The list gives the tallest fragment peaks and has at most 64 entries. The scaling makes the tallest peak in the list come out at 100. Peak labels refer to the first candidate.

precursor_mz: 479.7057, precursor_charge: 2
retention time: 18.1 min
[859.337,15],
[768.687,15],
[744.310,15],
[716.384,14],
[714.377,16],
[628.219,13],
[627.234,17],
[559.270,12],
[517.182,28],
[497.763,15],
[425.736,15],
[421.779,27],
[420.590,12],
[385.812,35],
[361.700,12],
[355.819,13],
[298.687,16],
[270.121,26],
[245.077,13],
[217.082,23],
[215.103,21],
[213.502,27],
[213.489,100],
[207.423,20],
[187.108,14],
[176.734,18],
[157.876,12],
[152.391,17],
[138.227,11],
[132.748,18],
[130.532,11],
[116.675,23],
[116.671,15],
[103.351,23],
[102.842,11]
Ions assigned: 270.121: y2 +HN | 517.182: y4 +SC(cam) | 744.310: y6 +VQ | 859.337: y7 +D | 215.103: b2 +VD | 627.234: y5-H2O | 628.219: y5-NH3 | 187.108: a2
Candidate: VDVQSC(cam)HN
Est. probability: 98%
Alternatives: none
Molecular formula: C37H59N13O15S; Monoisotopic mass: 957.3974 Da; Matched intensity: 21%; Bond coverage: 4 of 7; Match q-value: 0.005; Source protein: Hemicentin-1 (HMCN1, A0A2B4SKM3); Position in protein: 165-172; Measured neutral mass: 957.397 Da; Cleavage: one end was not made by the enzyme; Residues the ladder does not order: V3-Q4, S5-C6, H7-N8

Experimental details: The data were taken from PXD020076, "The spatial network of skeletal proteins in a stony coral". organism=Stylophora pistillata. Enzyme used for proteolysis: trypsin. Measured on Q Exactive HF.